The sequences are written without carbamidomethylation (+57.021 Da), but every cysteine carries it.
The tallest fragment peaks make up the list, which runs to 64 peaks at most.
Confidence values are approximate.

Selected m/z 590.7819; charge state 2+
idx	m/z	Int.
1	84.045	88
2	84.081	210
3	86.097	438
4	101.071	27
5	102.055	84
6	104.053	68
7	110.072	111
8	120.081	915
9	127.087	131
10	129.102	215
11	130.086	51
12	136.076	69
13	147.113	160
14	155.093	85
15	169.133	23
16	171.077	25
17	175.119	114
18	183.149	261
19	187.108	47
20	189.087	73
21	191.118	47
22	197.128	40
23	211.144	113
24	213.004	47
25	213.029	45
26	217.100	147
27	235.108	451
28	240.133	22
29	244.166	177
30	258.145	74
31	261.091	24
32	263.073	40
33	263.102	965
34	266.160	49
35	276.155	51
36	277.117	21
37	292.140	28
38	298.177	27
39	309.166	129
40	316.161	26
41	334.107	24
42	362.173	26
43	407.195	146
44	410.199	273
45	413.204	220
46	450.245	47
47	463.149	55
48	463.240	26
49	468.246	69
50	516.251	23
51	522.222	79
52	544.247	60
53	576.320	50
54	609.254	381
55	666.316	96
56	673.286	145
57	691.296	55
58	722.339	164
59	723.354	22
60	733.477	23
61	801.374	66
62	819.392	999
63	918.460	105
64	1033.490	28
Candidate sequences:
* FDVPISDMEK (almost certain)
Share of listed intensity explained: 79% | Bond coverage: 9 of 9 | Protein match: 40S ribosomal protein S15a (DPMN_024297, A0A9D4LNM8) | Protein positions: 79-88 | Organism: Dreissena polymorpha | Stretches of unproven order: none
Fragment ions: imm E-H2O (84.045) | imm K-NH3 (84.081) | imm L/I (86.097) | imm E (102.055) | imm M (104.053) | imm F (120.081) | y(1)-H2O (129.102) | y(1)-NH3 (130.086) | y(1) (147.113) | int(VP-CO) (169.133) | int(PI-CO) (183.149) | int(VP) (197.128) | int(PI) (211.144) | a(2) (235.108) | y(2)-H2O (258.145) | int(ME) (261.091) | b(2) (263.102) | y(2) (276.155) | int(PIS) (298.177) | int(SDM) (334.107) | b(3) (362.173) | y(3) (407.195) | y(7)++ (410.199) | int(PISD) (413.204) | int(SDME) (463.149) | y(4) (522.222) | int(PISDM) (544.247) | y(5) (609.254) | int(PISDME) (673.286) | y(6) (722.339) | y(7)-H2O (801.374) | y(7) (819.392) | y(8) (918.460) | y(9) (1033.490)

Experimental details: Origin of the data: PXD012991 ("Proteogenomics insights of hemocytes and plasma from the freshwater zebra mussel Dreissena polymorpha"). Sample origin: Dreissena polymorpha. Digested with trypsin. The instrument used was Q Exactive.